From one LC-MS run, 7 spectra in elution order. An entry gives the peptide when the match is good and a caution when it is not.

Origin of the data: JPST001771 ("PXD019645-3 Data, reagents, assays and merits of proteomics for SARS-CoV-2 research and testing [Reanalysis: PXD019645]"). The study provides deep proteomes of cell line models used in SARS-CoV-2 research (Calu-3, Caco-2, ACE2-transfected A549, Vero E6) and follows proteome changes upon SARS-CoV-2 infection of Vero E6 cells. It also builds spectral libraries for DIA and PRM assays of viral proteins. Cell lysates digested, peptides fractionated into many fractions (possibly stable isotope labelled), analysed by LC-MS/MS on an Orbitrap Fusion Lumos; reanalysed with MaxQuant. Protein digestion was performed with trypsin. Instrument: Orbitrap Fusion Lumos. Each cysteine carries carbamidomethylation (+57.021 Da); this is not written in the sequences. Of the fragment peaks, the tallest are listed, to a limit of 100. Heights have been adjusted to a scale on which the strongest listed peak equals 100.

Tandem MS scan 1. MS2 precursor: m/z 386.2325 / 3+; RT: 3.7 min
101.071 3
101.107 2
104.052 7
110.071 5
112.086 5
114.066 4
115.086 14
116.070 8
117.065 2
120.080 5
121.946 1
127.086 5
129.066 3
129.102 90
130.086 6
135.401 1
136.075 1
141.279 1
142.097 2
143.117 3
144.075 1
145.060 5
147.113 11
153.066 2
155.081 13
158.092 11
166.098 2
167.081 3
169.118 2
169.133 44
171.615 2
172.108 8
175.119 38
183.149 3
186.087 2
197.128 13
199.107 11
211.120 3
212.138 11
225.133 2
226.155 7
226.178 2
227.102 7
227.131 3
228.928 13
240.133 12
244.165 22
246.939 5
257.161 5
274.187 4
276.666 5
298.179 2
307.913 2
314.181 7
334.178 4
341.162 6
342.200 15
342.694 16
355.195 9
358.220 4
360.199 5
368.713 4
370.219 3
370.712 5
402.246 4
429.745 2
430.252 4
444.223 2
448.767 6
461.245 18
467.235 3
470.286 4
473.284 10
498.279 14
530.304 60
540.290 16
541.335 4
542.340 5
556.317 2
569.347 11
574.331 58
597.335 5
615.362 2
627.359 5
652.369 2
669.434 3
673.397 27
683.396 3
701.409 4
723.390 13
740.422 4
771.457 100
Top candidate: unknown

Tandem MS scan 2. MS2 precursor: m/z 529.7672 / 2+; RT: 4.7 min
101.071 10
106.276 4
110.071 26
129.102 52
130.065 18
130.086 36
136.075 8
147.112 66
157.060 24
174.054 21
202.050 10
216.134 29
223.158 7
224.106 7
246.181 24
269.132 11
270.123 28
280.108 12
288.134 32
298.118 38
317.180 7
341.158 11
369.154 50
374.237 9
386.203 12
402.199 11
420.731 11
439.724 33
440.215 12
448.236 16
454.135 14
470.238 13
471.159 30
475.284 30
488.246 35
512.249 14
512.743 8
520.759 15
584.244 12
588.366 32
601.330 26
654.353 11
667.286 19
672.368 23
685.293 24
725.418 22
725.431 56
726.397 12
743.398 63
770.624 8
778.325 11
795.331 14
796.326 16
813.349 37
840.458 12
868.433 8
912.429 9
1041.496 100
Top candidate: KSCPDPQVK - long shot, 25%
Ion assignments:
147.112,y1
246.181,y2
374.237,y3
216.134,b2
685.293,b6
813.349,b7
912.429,b8
129.102,y1-18
130.086,y1-17
667.286,b6-18
795.331,b7-18
796.326,b7-17
520.759,precursor-18^2
440.215,DPQV internal
101.071,immonium Q

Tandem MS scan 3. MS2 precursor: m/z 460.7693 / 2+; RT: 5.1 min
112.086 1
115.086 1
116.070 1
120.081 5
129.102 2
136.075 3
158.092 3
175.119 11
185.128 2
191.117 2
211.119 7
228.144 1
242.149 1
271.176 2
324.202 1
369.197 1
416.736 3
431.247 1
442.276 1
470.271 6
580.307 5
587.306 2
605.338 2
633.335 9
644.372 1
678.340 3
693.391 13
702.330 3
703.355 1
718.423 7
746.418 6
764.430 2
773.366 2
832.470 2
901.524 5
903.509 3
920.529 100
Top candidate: ARLEYLR - very likely, 90%
Modifications: none; Intensity explained: 83%
Ion assignments:
175.119,y1
580.307,y4
693.391,y5
228.144,b2
470.271,b4
633.335,b5
746.418,b6
158.092,y1-17
271.176,y2-17
832.470,y6-17
416.736,y6-17^2
211.119,b2-17
324.202,b3-17
442.276,a4
605.338,a5
718.423,a6
920.529,precursor
112.086,immonium R-17
136.075,immonium Y

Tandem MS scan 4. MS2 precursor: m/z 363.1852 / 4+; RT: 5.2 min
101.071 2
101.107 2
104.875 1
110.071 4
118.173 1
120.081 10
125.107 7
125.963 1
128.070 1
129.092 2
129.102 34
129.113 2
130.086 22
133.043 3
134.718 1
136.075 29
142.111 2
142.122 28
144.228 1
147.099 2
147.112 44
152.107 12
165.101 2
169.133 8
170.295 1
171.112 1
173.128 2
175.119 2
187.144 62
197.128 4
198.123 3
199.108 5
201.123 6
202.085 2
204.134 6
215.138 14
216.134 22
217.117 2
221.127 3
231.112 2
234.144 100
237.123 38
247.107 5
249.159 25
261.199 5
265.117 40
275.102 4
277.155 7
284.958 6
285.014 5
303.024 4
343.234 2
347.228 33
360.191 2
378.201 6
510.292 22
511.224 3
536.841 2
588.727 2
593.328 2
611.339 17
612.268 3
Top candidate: not identified

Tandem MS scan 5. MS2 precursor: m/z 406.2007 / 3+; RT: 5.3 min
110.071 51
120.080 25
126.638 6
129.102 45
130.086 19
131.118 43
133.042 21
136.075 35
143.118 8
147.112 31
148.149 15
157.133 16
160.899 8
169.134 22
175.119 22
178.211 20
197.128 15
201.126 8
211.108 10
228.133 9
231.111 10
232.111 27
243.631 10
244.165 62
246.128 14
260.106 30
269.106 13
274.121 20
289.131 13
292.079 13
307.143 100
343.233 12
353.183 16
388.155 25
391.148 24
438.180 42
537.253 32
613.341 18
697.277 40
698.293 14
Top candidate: no confident match

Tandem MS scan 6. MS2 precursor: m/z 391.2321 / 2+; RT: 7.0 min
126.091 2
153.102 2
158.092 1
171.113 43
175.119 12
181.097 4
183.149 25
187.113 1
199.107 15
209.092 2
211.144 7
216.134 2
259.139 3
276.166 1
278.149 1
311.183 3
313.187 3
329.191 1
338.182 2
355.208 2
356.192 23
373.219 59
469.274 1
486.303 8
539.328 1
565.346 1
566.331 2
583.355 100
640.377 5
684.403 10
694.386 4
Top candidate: unknown

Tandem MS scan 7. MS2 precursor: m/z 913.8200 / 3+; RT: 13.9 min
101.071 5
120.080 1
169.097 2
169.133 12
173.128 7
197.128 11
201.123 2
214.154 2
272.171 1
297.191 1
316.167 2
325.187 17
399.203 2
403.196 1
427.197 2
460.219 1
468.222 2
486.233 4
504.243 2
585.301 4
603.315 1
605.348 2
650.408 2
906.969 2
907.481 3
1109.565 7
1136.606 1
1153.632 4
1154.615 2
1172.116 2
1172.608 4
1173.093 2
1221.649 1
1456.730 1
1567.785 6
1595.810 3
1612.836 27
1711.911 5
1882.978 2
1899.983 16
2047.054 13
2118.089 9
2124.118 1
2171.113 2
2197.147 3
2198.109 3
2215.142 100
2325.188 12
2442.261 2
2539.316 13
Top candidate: unknown